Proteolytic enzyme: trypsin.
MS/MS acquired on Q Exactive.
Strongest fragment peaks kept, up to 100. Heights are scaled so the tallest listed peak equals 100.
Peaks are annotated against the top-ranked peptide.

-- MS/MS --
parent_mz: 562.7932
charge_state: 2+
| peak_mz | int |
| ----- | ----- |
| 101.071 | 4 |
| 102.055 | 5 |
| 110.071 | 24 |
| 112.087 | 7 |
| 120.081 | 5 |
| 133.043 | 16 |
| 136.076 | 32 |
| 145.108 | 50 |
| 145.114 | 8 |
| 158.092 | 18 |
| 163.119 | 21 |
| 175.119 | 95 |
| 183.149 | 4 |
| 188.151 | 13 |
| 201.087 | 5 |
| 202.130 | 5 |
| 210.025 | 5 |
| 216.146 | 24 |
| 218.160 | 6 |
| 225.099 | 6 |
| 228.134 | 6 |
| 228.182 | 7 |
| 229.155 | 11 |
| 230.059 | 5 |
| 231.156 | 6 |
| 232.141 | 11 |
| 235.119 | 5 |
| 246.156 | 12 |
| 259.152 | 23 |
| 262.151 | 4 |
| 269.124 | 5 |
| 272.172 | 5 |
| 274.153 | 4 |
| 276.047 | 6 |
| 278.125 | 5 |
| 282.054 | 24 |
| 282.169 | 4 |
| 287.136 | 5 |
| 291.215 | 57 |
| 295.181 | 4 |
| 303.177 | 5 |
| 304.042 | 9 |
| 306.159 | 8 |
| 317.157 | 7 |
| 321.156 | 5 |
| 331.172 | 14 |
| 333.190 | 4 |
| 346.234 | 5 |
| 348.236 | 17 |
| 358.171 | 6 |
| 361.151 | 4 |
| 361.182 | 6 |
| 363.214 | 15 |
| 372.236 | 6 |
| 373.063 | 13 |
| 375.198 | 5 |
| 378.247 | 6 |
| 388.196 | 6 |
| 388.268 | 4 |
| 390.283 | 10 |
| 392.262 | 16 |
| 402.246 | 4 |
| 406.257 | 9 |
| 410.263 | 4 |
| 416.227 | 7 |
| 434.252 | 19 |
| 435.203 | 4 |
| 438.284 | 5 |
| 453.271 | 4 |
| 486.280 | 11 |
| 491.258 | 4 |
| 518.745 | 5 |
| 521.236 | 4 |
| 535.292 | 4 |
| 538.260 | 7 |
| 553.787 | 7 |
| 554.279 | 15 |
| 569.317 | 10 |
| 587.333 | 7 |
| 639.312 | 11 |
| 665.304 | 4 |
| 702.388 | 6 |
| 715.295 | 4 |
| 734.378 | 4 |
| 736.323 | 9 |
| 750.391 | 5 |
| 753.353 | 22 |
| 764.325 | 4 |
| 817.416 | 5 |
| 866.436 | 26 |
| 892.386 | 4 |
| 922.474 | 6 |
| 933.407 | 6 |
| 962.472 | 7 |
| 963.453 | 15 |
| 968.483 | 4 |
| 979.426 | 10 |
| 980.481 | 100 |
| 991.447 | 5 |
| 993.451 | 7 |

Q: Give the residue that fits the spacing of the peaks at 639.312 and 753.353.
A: The gap equals 114.041 and corresponds to asparagine (N), which has a residue mass of 114.043.

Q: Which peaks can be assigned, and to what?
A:
Imm-E: 102.055
Imm-R-NH3: 112.087
Imm-Y: 136.076
tag ion: 145.108
y1-NH3: 158.092
y1: 175.119
a1: 231.156
b1: 259.152
y2-NH3: 287.136
y3-NH3: 358.171
b2: 372.236
y3: 375.198
b3: 486.280
y4-NH3: 521.236
y4: 538.260
precursor-H2O 2+: 553.787
precursor-NH3 2+: 554.279
b4-H2O: 569.317
b4: 587.333
y5: 639.312
y6-NH3: 736.323
b5: 750.391
y6: 753.353
y7: 866.436

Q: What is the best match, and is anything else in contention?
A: (+144.10)-NLNTYAER
Confidence: 0.99

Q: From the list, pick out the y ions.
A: y1, y3, y4, y5, y6 and y7.

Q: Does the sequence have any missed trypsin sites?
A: No.

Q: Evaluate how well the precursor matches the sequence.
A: Since the calculated m/z is 562.7945, the error works out to -2.2 ppm.